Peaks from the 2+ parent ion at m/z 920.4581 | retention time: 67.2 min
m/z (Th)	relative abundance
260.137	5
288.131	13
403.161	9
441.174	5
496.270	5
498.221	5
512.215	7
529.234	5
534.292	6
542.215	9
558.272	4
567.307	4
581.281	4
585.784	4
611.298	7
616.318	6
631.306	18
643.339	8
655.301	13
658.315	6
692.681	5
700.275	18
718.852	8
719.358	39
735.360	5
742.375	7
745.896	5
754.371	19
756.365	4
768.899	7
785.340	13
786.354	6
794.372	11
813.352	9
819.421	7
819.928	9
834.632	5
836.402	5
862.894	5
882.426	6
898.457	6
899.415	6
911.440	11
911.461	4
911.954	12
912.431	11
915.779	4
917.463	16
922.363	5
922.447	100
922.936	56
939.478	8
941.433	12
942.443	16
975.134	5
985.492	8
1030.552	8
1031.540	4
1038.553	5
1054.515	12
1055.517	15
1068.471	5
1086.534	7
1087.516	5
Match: SDTHTLVTSGVYAWFR
Probability correct: 0.99
Molecular formula: C84H122N22O25
Calculated mass: 1838.8951 Da
Explained intensity: 23%
Backbone bonds with an ion: 10 of 15
Source protein: Protein-S-isoprenylcysteine O-methyltransferase (ICMT, O60725)
Species: Homo sapiens
Peak assignments: y5 at 742.375, y7 at 898.457, y8 at 985.492, y9 at 1086.534, y13^2 at 768.899, y14^2 at 819.421, b4 at 441.174, b5 at 542.215, b6 at 655.301, b7 at 754.371, b9 at 942.443, b12^2 at 631.306, precursor-H2O^2 at 911.440, precursor-NH3^2 at 911.954, y14^2+i at 819.928
Looks chimeric with: TWDPEGVIFYGDTNPK/2 at m/z 919.95, with b2 at 288.131, b3 at 403.161, b7 at 785.340, y8 at 941.433, y9 at 1054.515

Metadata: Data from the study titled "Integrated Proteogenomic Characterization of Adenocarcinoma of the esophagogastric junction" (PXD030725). The sample was obtained from Homo sapiens. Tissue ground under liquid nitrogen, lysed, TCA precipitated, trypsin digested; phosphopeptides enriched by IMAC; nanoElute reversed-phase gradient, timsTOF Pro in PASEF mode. Sample conditions: material: esophagogastric junction tissue. Cleavage enzyme: trypsin.